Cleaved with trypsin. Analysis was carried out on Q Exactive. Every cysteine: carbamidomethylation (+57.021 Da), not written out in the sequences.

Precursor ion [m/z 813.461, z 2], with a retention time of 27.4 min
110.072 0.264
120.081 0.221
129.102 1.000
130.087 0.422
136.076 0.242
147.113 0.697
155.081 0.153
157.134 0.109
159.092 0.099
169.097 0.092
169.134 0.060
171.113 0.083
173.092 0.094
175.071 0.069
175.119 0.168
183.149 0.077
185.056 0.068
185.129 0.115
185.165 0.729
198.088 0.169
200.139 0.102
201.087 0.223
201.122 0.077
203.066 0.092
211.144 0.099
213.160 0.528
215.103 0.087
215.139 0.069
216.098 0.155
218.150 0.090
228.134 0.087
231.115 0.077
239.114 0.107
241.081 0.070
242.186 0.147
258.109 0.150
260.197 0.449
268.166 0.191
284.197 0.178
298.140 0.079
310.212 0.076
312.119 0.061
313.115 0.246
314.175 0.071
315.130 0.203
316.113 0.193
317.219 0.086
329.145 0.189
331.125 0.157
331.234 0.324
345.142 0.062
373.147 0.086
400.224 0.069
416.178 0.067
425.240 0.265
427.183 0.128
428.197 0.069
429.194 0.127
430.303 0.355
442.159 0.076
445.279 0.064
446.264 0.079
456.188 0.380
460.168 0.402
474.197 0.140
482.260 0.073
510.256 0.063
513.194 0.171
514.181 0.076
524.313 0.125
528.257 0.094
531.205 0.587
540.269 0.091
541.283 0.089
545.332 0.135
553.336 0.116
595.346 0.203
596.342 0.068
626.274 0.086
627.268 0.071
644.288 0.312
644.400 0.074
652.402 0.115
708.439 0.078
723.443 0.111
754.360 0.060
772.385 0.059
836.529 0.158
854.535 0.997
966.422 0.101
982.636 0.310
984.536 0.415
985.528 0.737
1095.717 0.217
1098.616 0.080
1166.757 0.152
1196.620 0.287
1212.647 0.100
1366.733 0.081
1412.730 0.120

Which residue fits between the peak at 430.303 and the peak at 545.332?
A difference of 115.029 is observed; it matches aspartate (D), residue mass 115.027.

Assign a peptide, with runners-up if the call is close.
* DSQEALKPLVDVALK - 0.99

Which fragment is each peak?
- y1, 147.11
- y2, 260.20
- y3, 331.23
- y4, 430.30
- y5, 545.33
- y6, 644.40
- y8, 854.54
- y9, 982.64
- y10, 1095.72
- y11, 1166.76
- b2, 203.07
- b3, 331.13
- b4, 460.17
- b5, 531.21
- b6, 644.29
- b7, 772.39
- b11, 1196.62
- b13, 1366.73
- y1-H2O, 129.10
- y1-NH3, 130.09
- y2-H2O, 242.19
- y8-H2O, 836.53
- b2-H2O, 185.06
- b3-H2O, 313.12
- b4-H2O, 442.16
- b5-H2O, 513.19
- b5-NH3, 514.18
- b6-H2O, 626.27
- b6-NH3, 627.27
- a2, 175.07
- internal VAL, 284.20
- internal PLV, 310.21
- internal QEA, 329.15
- internal SQE, 345.14
- internal SQEA, 416.18
- internal PLVD, 425.24
- internal PLVDVA, 595.35

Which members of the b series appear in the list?
b2, b3, b4, b5, b6, b7, b11 and b13.

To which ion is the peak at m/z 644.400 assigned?
That's y6 at m/z 644.400, in other words the last 6 residues (VDVALK), charge 1+.

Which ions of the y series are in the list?
y1, y2, y3, y4, y5, y6, y8, y9, y10 and y11.